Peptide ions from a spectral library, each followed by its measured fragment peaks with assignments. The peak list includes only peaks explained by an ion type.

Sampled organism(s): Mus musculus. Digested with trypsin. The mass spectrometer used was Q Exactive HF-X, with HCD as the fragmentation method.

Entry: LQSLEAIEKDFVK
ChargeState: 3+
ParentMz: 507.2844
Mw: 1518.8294
mass: [120.081, 129.102, 130.086, 147.113, 173.129, 201.123, 225.124, 242.150, 243.134, 393.248, 475.271, 530.788, 625.321, 636.370, 639.849, 695.365, 765.414, 878.495, 949.532, 1078.583]
int: [42, 100, 35, 74, 97, 50, 24, 36, 19, 23, 20, 19, 19, 30, 39, 30, 47, 32, 40, 39]
ann: ["imm F", "y1-H2O", "y1-NH3", "y1", "SL-CO internal", "SL internal", "b2-NH3", "b2", "LE internal", "y3", "y8^2+", "y9-H2O^2+", "b6-NH3", "y5", "y11^2+", "y12-NH3^2+", "y6", "y7", "y8", "y9"]
Probability: 99%

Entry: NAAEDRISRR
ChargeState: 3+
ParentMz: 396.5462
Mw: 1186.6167
mass: [86.097, 87.056, 158.092, 175.119, 186.088, 344.223, 358.530, 390.871, 457.748, 466.256, 492.770, 493.266, 501.775, 528.784, 537.293]
int: [44, 37, 96, 100, 28, 52, 30, 41, 41, 30, 60, 68, 92, 38, 37]
ann: ["imm L/I", "a1", "a2", "y1", "b2", "y5^2+", "y9^3+", "p-NH3^3+", "y7-NH3^2+", "y7^2+", "y8-H2O^2+", "y8-NH3^2+", "y8^2+", "y9-NH3^2+", "y9^2+"]
Probability: 99%

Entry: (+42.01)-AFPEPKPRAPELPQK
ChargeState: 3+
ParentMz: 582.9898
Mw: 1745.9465
mass: [129.102, 130.086, 147.113, 199.108, 226.118, 226.155, 227.102, 261.122, 372.223, 485.308, 496.284, 518.299, 545.304, 545.640, 630.874, 686.383, 688.370, 695.401, 735.406, 743.922, 1035.585, 1260.725]
int: [45, 15, 17, 30, 13, 13, 32, 7, 31, 8, 36, 8, 9, 12, 100, 8, 6, 15, 7, 72, 14, 11]
ann: ["y1-H2O", "y1-NH3", "y1", "PE-CO internal", "PQ internal", "PK internal", "PE internal", "b2", "y3", "y4", "y13^3+", "y9^2+", "y14^3+", "y14^3+ 13C", "y11^2+", "y12-H2O^2+", "b12^2+", "y12^2+", "y13-NH3^2+", "y13^2+", "y9", "y11"]
Probability: 99%